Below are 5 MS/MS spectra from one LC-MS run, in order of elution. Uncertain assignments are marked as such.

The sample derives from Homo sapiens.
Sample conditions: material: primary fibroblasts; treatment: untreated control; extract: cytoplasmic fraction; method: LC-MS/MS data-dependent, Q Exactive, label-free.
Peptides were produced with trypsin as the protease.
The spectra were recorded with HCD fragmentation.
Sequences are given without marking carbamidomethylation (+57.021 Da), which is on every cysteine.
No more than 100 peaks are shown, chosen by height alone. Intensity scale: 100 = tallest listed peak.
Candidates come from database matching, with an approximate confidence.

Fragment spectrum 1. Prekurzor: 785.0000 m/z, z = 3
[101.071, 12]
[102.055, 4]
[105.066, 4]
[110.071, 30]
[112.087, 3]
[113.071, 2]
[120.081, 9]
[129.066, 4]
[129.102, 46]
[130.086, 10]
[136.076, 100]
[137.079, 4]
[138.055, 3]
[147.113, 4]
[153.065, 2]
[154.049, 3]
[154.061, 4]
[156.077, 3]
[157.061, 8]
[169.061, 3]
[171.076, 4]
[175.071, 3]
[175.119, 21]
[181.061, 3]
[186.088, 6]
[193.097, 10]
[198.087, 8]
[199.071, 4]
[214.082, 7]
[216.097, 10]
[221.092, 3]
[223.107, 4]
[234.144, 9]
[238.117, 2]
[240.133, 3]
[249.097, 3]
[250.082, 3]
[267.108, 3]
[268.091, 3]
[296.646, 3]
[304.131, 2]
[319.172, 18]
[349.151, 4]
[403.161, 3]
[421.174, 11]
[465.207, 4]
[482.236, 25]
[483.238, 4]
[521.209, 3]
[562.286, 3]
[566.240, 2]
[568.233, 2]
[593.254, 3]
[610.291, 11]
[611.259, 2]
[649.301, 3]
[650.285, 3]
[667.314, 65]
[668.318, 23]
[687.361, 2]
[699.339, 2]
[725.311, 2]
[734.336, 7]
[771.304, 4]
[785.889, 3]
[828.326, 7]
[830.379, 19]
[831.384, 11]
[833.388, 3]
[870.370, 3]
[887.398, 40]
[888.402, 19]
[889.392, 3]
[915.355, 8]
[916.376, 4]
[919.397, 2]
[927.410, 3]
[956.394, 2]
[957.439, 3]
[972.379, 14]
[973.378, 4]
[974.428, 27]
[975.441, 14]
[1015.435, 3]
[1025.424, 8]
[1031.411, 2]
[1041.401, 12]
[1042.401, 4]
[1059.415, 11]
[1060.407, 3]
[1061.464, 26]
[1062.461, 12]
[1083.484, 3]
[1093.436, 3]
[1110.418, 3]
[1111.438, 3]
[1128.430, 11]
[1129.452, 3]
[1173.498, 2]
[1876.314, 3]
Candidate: QSSYGQHGSGSSQSSGYGQYGSR selected as M+1
Chance of being right: 90%
Alternative assignments: nothing close
Elemental formula: C95H138N32O39
Bonds covered: 11 of 22
Precursor neutral mass: 2351.978 Da (M+1 peak)
What each peak is:
a(1)	101.071
immonium H	110.071
immonium R-NH3	112.087
immonium Y	136.076
immonium Y 13C	137.079
int(SS-H2O)	157.061
int(SS)	175.071
y(1)	175.119
int(GQ)	186.088
int(YG-CO)	193.097
b(2)-H2O	198.087
b(2)-NH3	199.071
b(2)	216.097
int(YG)	221.092
y(5)-H2O++	296.646
y(3)	319.172
int(YGQ)	349.151
y(4)-NH3	465.207
y(4)	482.236
y(4) 13C	483.238
y(5)	610.291
y(6)-H2O	649.301
y(6)-NH3	650.285
y(6)	667.314
y(6) 13C	668.318
b(7)-NH3	771.304
b(8)-NH3	828.326
y(7)	830.379
y(7) 13C	831.384
y(8)-NH3	870.370
y(8)	887.398
y(8) 13C	888.402
b(9)-NH3	915.355
b(10)-NH3	972.379
b(10)-NH3 13C	973.378
y(9)	974.428
y(20)++	1025.424
b(11)-NH3	1059.415
y(10)	1061.464
y(10) 13C	1062.461

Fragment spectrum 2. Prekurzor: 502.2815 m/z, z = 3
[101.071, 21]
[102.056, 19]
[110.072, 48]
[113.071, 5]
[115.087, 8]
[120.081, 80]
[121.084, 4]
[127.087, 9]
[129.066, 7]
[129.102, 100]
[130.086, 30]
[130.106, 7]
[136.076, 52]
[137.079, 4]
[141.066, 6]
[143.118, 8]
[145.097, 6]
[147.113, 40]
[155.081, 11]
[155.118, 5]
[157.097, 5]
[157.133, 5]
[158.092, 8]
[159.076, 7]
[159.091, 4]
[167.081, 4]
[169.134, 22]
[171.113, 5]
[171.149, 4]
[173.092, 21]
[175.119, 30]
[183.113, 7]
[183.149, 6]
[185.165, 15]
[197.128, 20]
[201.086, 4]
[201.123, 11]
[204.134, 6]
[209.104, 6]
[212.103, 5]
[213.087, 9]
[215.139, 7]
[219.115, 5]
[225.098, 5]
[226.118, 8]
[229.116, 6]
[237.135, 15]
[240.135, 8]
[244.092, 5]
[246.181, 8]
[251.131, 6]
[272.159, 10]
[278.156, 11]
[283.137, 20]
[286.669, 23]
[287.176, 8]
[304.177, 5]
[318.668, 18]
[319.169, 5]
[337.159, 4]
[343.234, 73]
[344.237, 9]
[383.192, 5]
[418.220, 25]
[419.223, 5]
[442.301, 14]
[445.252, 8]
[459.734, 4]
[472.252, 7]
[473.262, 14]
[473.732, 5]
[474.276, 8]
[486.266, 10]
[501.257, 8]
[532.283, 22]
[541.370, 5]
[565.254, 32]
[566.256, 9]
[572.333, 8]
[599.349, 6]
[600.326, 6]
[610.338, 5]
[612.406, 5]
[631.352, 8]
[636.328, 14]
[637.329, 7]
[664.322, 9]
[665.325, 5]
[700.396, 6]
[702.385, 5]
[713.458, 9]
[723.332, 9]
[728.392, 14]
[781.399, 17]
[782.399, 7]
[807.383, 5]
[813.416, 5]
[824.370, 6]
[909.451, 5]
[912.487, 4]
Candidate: FRNM(ox)VQTAVVPVK
Chance of being right: 99%
Alternative assignments: nothing close
Elemental formula: C67H113N19O18S
Precursor mass error: -0.3 ppm
Bonds covered: 11 of 12
Precursor neutral mass: 1503.823 Da
What each peak is:
immonium Q	101.071
immonium F	120.081
immonium F 13C	121.084
y(1)-H2O	129.102
y(1)-NH3	130.086
y(1)-H2O 13C	130.106
y(1)	147.113
y(2)	246.181
int(TAV)	272.159
b(2)	304.177
y(3)	343.234
y(3) 13C	344.237
b(3)	418.220
b(3) 13C	419.223
y(4)	442.301
b(8)-H2O++	473.732
b(4)-CH4SO	501.257
y(5)	541.370
b(4)	565.254
b(4) 13C	566.256
b(5)-CH4SO	600.326
y(6)	612.406
a(5)	636.328
a(5) 13C	637.329
b(5)	664.322
b(5) 13C	665.325
y(7)	713.458

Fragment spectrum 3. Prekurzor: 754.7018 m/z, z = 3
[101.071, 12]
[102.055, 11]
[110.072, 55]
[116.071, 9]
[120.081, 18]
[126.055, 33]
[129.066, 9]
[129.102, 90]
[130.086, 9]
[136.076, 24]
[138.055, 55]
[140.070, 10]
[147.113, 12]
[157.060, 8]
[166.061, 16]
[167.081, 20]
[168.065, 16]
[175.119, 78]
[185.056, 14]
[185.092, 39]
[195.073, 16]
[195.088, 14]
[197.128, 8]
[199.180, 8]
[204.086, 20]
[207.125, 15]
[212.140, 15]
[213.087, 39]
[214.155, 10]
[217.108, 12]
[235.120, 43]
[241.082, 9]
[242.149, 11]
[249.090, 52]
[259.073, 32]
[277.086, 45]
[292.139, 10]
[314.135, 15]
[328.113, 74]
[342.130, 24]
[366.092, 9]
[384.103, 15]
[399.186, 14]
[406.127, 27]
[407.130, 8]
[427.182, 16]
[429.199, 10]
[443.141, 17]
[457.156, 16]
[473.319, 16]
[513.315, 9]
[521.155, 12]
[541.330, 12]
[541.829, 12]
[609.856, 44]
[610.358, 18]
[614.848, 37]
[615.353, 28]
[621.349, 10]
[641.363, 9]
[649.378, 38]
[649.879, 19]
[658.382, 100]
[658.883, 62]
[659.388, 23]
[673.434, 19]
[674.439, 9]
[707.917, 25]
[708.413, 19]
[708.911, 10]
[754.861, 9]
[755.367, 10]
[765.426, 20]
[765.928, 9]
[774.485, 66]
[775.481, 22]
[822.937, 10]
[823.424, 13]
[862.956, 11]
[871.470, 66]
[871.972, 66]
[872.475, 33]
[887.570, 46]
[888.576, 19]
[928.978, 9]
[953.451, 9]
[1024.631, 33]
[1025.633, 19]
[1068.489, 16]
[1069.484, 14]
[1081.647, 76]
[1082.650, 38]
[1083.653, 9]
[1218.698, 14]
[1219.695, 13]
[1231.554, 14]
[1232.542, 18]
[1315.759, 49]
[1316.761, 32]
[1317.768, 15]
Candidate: M(ox)EEDPDDVPHGHITSLAVKR
Chance of being right: 99%
Alternative assignments: nothing close
Elemental formula: C95H152N28O34S
Precursor mass error: +3.9 ppm
Bonds covered: 15 of 19
Precursor neutral mass: 2261.084 Da
What each peak is:
immonium E	102.055
immonium H	110.072
y(1)	175.119
int(HG)	195.088
int(VP)	197.128
int(PH-CO)	207.125
b(2)-CH4SO	213.087
int(PH)	235.120
a(2)	249.090
b(2)-H2O	259.073
b(2)	277.086
int(PHG)	292.139
int(DPD)	328.113
b(3)-CH4SO	342.130
b(3)	406.127
b(3) 13C	407.130
int(PDDV)	427.182
int(PHGH)	429.199
int(DPDD)	443.141
b(4)-CH4SO	457.156
y(4)	473.319
b(4)	521.155
y(10)++	541.330
y(10)++ 13C	541.829
y(11)++	609.856
y(11)++ 13C	610.358
y(12)-H2O++	649.378
y(12)-H2O++ 13C	649.879
y(12)++	658.382
y(12)++ 13C	658.883
y(12)++ 13C2	659.388
y(6)	673.434
y(6) 13C	674.439
y(13)++	707.917
y(13)++ 13C	708.413
y(13)++ 13C2	708.911
y(14)++	765.426
y(14)++ 13C	765.928
y(7)	774.485
y(15)++	822.937
y(16)-NH3++	862.956
y(16)++	871.470
y(16)++ 13C	871.972
y(16)++ 13C2	872.475
y(8)	887.570
y(8) 13C	888.576
y(17)++	928.978
y(9)	1024.631
y(9) 13C	1025.633
y(10)	1081.647
y(10) 13C	1082.650
y(10) 13C2	1083.653
y(11)	1218.698
y(11) 13C	1219.695
y(12)	1315.759
y(12) 13C	1316.761
y(12) 13C2	1317.768

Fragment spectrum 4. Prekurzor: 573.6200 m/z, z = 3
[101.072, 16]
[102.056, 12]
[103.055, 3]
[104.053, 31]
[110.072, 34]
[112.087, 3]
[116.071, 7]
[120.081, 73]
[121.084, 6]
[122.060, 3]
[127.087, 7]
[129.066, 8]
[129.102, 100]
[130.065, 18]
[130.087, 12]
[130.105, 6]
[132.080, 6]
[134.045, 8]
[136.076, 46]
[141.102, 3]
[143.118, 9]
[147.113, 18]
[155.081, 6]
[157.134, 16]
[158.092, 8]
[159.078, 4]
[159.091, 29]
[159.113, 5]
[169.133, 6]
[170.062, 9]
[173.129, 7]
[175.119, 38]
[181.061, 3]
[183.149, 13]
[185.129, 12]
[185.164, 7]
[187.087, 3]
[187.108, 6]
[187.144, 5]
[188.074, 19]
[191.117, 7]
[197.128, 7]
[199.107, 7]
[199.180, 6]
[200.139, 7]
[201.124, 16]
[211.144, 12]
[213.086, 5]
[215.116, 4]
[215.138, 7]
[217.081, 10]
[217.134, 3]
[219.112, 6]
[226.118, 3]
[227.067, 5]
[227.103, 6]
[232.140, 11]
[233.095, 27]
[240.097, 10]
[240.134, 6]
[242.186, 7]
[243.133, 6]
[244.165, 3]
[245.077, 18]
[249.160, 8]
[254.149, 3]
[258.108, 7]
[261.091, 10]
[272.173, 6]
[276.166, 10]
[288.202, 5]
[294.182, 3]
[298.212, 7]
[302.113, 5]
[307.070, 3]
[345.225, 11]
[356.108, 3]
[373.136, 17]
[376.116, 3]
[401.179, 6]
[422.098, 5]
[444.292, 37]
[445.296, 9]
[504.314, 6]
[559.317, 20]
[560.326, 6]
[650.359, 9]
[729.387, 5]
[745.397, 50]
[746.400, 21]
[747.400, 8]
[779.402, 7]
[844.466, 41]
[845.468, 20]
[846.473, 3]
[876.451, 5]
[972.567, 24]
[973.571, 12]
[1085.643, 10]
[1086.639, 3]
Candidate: MEDEQ(deam)LKVWDVIGR
Chance of being right: 55%
Alternative assignments: MEDEQLKVWDVIGR selected as M+1 (40%)
The extra dalton could be deamidation or an isotope peak.
Precursor neutral mass: 1717.838 Da
What each peak is for the first candidate:
immonium E	102.056
immonium M	104.053
immonium R-NH3	112.087
y(1)-NH3	158.092
immonium W	159.091
y(1)	175.119
y(2)-NH3	215.116
y(2)	232.140
a(2)	233.095
b(2)	261.091
y(3)	345.225
b(3)	376.116
int(VWD)	401.179
y(4)	444.292
y(4) 13C	445.296
y(5)	559.317
y(6)	745.397
y(6) 13C	746.400
y(6) 13C2	747.400
y(7)	844.466
y(7) 13C	845.468
y(7) 13C2	846.473
y(8)	972.567
y(8) 13C	973.571
y(9)	1085.643
y(9) 13C	1086.639

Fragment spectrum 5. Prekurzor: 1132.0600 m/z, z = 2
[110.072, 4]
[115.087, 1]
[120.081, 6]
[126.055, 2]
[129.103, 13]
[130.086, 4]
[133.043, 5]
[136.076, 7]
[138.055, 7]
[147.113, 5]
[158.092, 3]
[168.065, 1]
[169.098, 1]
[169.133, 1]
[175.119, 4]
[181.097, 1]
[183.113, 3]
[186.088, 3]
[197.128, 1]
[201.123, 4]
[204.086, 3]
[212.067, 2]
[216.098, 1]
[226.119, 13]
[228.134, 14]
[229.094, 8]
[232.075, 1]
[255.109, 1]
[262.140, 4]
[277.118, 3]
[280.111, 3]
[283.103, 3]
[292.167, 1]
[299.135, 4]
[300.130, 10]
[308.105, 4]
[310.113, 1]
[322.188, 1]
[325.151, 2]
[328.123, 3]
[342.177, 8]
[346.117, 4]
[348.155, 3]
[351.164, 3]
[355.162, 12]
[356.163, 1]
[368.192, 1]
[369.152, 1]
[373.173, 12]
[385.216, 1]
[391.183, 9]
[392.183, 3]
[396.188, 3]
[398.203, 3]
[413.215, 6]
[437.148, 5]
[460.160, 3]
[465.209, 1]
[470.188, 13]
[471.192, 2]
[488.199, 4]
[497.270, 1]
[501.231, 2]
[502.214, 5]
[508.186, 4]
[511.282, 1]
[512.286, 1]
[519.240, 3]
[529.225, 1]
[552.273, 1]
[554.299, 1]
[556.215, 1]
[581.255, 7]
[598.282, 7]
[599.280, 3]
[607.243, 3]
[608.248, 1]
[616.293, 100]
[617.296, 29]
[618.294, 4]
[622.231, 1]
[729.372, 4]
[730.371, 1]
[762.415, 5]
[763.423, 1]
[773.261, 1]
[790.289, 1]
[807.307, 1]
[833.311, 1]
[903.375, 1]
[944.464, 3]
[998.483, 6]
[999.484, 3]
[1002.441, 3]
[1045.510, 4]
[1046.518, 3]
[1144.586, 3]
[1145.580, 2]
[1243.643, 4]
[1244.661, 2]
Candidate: INNACFEAVVVTNTIPQEDK selected as M+1
Chance of being right: 90%
Alternative assignments: nothing close
Elemental formula: C97H156N26O34S
Bonds covered: 13 of 19
Precursor neutral mass: 2262.105 Da (M+1 peak)
What each peak is:
immonium F	120.081
y(1)-H2O	129.103
y(1)-NH3	130.086
immonium C(cam)	133.043
y(1)	147.113
int(NA-CO)	158.092
int(VT-H2O)	183.113
int(NA)	186.088
int(VT)	201.123
int(TN)	216.098
int(PQ)	226.119
b(2)	228.134
int(NN)	229.094
int(AC)	232.075
y(2)	262.140
int(FE)	277.118
int(CF-CO)	280.111
int(NNA)	300.130
int(CF)	308.105
b(3)-NH3	325.151
b(3)	342.177
int(NAC)	346.117
int(FEA)	348.155
int(PQE)	355.162
int(PQE) 13C	356.163
y(3)-H2O	373.173
a(4)	385.216
y(3)	391.183
y(3) 13C	392.183
b(4)-NH3	396.188
b(4)	413.215
int(CFE)	437.148
int(NNAC)	460.160
int(PQED)	470.188
int(PQED) 13C	471.192
y(4)-H2O	501.231
y(4)-NH3	502.214
int(ACFE)	508.186
y(4)	519.240
b(5)-NH3	556.215
y(5)-H2O	598.282
y(5)-H2O 13C	599.280
y(5)	616.293
y(5) 13C	617.296
y(5) 13C2	618.294
y(6)	729.372
y(6) 13C	730.371
b(8)-NH3	903.375
y(8)	944.464
b(9)-NH3	1002.441
y(9)	1045.510
y(9) 13C	1046.518
y(10)	1144.586
y(10) 13C	1145.580
y(11)	1243.643